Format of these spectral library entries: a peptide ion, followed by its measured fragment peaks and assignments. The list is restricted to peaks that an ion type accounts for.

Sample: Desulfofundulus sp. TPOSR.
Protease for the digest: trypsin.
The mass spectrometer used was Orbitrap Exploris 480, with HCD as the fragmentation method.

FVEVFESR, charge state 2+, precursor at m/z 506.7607
- 120.081; 891 F immonium
- 175.121; 92 y1
- 201.125; 87 int. VE-CO
- 219.150; 717 a2
- 229.120; 56 int. VE
- 245.128; 32 y2-NH3
- 247.145; 259 b2
- 261.125; 88 y4-NH3^2
- 262.153; 158 y2
- 376.190; 83 b3
- 391.198; 73 y3
- 538.266; 235 y4
- 637.331; 344 y5
- 748.367; 113 y6-H2O
- 749.345; 36 y6-NH3
- 766.375; 1000 y6
- 865.447; 125 y7
Chance of being right: 99%

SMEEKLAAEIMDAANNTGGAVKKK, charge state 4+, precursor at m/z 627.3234
- 102.055; 158 E immonium
- 104.053; 412 M immonium
- 129.103; 469 y1-H2O
- 130.087; 68 y1-NH3
- 143.082; 665 int. AA
- 147.114; 133 y1
- 186.089; 72 int. AN
- 187.072; 95 int. DA
- 191.086; 601 a2
- 219.081; 286 b2
- 247.076; 135 int. MD
- 275.208; 138 y2
- 318.113; 117 int. MDA
- 403.305; 82 y3
- 495.233; 67 b9^2
- 500.284; 125 y10-NH3^2
- 508.800; 190 y10^2
- 544.316; 310 y11^2
- 570.823; 80 y12-H2O^2
- 571.326; 169 y12-NH3^2
- 579.836; 430 y12^2
- 637.349; 997 y13^2
- 687.458; 277 y7
- 693.865; 118 y14-H2O^2
- 694.360; 209 y14-NH3^2
- 702.871; 1000 y14^2
- 718.350; 119 b6
- 759.413; 287 y15^2
- 763.398; 87 y22^3
- 763.736; 202 y22^3+i
- 788.504; 180 y8
- 789.390; 122 b7
- 815.414; 67 y16-NH3^2
- 823.941; 77 y16^2
- 842.409; 65 b8-H2O
- 859.448; 109 y17^2
- 860.429; 250 b8
- 886.462; 104 y18-NH3^2
- 894.975; 84 y18^2
- 895.474; 164 y18^2+i
- 902.538; 106 y9
- 951.514; 77 y19^2
- 952.019; 115 y19^2+i
- 971.468; 74 b9-H2O
- 989.466; 629 b9
- 1016.593; 190 y10
- 1087.632; 99 y11
- 1102.541; 203 b10
- 1273.680; 72 y13
Chance of being right: 99%

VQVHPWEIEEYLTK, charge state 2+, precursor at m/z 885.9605
- 110.072; 483 H immonium
- 129.103; 309 y1-H2O
- 130.087; 78 y1-NH3
- 136.076; 454 Y immonium
- 147.114; 125 y1
- 209.140; 116 int. VH-CO
- 228.135; 378 b2
- 237.136; 178 int. VH
- 248.160; 379 y2
- 327.202; 144 b3
- 361.247; 154 y3
- 436.267; 322 a4
- 464.262; 633 b4
- 524.309; 126 y4
- 624.310; 111 b10^2
- 655.308; 76 int. PWEIE
- 713.858; 122 y11-H2O^2
- 722.864; 117 y11^2
- 877.454; 103 precursor-NH3^2
- 895.487; 99 y7
- 1024.525; 129 y8
- 1118.576; 124 b9
- 1247.613; 166 b10
- 1248.609; 203 b10+i
- 1307.660; 683 y10
- 1308.666; 1000 y10+i
- 1410.684; 86 b11
Chance of being right: 99%